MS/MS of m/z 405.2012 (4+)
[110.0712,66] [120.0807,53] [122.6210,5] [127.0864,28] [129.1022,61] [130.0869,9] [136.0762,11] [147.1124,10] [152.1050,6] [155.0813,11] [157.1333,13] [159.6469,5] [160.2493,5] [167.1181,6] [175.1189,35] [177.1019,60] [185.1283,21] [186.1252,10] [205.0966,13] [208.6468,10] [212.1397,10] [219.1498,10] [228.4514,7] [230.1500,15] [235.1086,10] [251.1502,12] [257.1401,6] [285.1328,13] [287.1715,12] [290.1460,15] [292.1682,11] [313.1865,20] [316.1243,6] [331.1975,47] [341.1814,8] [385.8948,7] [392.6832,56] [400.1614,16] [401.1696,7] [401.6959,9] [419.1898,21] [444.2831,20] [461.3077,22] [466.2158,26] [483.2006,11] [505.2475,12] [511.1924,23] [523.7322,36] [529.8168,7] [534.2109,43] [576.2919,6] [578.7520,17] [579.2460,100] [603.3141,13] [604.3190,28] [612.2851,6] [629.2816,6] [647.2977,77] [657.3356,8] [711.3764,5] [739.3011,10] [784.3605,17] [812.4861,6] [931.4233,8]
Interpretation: KTTLQDFHLDEDR
Conf.: 0.99
Molecular formula: C69H108N20O25 | Monoisotopic mass: 1616.7794 Da | Mass error: -2.3 ppm | Explained intensity: 58% | Backbone bonds with an ion: 11 of 12 | Protein's organism: Rattus norvegicus | Measured neutral mass: 1616.776 Da
Ion assignments: 110.0712 H immonium, 120.0807 F immonium, 175.1189 y(1)+, 212.1397 b(2)-H2O+, 230.1500 b(2)+, 251.1502 internal HL, 257.1401 internal FH-CO, 285.1328 internal FH, 290.1460 y(2)+, 313.1865 b(3)-H2O+, 331.1975 b(3)+, 392.6832 y(6)++, 400.1614 internal DFH, 419.1898 y(3)+, 444.2831 b(4)+, 466.2158 y(7)++, 523.7322 y(8)++, 534.2109 y(4)+, 578.7520 y(9)-H2O++, 579.2460 y(9)-NH3++, 629.2816 y(5)-H2O+, 647.2977 y(5)+, 784.3605 y(6)+, 931.4233 y(7)+

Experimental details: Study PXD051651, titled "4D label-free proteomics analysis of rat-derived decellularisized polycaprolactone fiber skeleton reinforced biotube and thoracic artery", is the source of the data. Sample source (organism): Rattus norvegicus. Experimental condition: material: decellularized polycaprolactone fiber reinforced biotube. Proteolysis was carried out with trypsin. Data were collected with HCD fragmentation on Orbitrap Fusion.